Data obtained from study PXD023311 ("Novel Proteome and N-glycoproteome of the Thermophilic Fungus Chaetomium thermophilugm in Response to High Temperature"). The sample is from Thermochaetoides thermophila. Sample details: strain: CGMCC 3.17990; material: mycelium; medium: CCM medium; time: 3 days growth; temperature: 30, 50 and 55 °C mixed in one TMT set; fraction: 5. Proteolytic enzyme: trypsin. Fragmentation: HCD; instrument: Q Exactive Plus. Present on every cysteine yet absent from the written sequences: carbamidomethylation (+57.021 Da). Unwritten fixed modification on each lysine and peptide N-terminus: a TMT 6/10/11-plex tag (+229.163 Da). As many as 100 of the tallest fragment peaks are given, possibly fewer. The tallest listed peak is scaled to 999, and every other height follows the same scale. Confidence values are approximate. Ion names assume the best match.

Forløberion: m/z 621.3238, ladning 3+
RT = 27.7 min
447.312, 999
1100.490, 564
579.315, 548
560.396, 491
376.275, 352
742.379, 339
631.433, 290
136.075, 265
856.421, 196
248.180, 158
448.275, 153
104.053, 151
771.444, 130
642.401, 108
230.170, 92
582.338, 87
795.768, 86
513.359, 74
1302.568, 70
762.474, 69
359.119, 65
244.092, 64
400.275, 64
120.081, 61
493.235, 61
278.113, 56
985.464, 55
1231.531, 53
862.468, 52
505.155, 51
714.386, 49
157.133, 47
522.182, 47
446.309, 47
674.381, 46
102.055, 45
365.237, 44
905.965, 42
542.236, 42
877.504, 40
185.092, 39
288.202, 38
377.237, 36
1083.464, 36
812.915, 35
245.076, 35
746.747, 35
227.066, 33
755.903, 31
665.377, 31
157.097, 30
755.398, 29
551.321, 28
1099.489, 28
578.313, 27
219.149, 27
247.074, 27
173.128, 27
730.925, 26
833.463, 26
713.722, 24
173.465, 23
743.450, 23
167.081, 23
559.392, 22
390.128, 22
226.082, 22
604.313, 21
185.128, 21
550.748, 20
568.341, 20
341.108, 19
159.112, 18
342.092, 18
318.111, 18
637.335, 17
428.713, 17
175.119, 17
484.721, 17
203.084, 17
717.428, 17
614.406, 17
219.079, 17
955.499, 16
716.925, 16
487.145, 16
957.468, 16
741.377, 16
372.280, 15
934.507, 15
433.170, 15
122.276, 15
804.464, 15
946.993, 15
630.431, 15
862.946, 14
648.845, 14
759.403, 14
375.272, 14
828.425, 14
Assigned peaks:
- y1+ +K, 376.275
- y2+ +A, 447.312
- y3+ +I, 560.396
- y4+ +A, 631.433
- y5+ +M, 762.474
- y6+ +D, 877.504
- b1+ +F, 377.237
- b2+ +A, 448.275
- b3+ +M, 579.315
- b4+ +Y, 742.379
- b5+ +N, 856.421
- b6+ +E, 985.464
- b7+ +D, 1100.490
- b8+ +M, 1231.531
- b9+ +A, 1302.568
- y4-NH3+, 614.406
- b7-NH3+, 1083.464
- a3+, 551.321
- a4+, 714.386
- a5+, 828.425
- a6+, 957.468
- internal-AI-CO, 157.133
- internal-AI, 185.128
- internal-AM, 203.084
- internal-DM-CO, 219.079
- internal-NE-H2O, 226.082
- internal-ED-H2O, 227.066
- internal-NE, 244.092
- internal-ED, 245.076
- internal-DM, 247.074
- internal-YN, 278.113
- internal-DMA, 318.111
- internal-NED-H2O, 341.108
- internal-NED, 359.119
- internal-YNED, 522.182
- imm E, 102.055
- imm M, 104.053
- imm F, 120.081
- imm Y, 136.075
- intact tag, 230.170
Rank 1: FAMYNEDMAIAK
Confidence in the match: 0.99
Modifications: only the fixed ones | Calculated mass: 1860.9520 Da | Mass error: -1.3 ppm | Matched intensity: 73% | Cleavages seen: 11 of 11 | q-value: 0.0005 | Observed mass: 1860.950 Da